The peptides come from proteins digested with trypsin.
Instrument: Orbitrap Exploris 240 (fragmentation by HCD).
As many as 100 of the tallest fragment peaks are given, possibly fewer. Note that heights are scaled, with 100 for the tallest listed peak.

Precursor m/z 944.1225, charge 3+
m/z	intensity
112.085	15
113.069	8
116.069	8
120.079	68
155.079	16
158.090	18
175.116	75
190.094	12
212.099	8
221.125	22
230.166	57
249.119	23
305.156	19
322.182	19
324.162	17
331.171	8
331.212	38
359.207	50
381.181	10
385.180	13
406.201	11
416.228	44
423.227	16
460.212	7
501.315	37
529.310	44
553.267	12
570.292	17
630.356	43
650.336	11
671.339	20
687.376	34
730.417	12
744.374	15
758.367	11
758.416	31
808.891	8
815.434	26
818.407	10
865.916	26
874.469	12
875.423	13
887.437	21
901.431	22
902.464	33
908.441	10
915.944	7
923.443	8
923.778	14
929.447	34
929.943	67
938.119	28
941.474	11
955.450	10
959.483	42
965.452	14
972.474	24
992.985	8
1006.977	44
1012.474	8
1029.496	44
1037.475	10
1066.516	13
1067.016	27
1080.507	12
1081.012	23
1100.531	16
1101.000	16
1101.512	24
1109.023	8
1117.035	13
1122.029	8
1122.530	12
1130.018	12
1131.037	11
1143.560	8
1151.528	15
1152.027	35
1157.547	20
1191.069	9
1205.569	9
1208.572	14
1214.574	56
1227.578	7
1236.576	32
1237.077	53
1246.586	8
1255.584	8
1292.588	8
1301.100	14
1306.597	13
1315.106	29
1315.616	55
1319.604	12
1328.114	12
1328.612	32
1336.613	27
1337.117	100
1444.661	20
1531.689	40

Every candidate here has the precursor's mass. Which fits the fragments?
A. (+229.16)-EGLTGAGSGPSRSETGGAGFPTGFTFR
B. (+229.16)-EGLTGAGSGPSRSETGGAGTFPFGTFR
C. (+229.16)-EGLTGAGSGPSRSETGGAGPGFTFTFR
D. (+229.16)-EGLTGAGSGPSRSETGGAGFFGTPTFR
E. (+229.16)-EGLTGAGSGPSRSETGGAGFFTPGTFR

Candidate C, (+229.16)-EGLTGAGSGPSRSETGGAGPGFTFTFR.

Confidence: confident
Marked peaks: [(175.116, "y1"), (120.079, "imm F"), (929.943, "b19^2"), (230.166, "tag ion"), (1214.574, "y12"), (1315.616, "y13"), (1237.077, "y26^2+i"), (359.207, "b1"), (416.228, "b2"), (1029.496, "y9"), (529.310, "b3"), (1006.977, "b21^2"), (630.356, "b4"), (959.483, "b9"), (1531.689, "y15"), (331.212, "a1"), (501.315, "a3"), (1152.027, "y24^2+i"), (687.376, "b5"), (902.464, "b8"), (1328.612, "b26^2"), (1236.576, "y26^2"), (758.416, "b6"), (938.119, "precursor-H2O^3"), (815.434, "b7"), (865.916, "b17^2"), (972.474, "y8"), (249.119, "int(FT)"), (1081.012, "b22^2+i"), (901.431, "b18^2"), (221.125, "int(FT-CO)"), (1157.547, "y11"), (1444.661, "y14"), (671.339, "y5"), (305.156, "y2-NH3"), (322.182, "y2"), (158.090, "y1-NH3"), (570.292, "y4"), (155.079, "int(GP)"), (1101.000, "y23^2"), (1100.531, "y10"), (423.227, "y3"), (112.085, "imm R-NH3"), (1151.528, "y24^2"), (875.423, "y7"), (1122.530, "b23-NH3^2"), (730.417, "a6"), (553.267, "y4-NH3"), (1080.507, "b22^2"), (874.469, "a8"), (1131.037, "b23^2"), (406.201, "y3-NH3"), (941.474, "b9-H2O"), (758.367, "b14^2"), (650.336, "b12^2"), (818.407, "y6"), (955.450, "y8-NH3"), (1246.586, "b25-NH3^2"), (212.099, "int(GPG)"), (1122.029, "b23-H2O^2"), (808.891, "b15^2"), (1012.474, "y9-NH3"), (1143.560, "b11"), (1227.578, "y26-H2O^2")]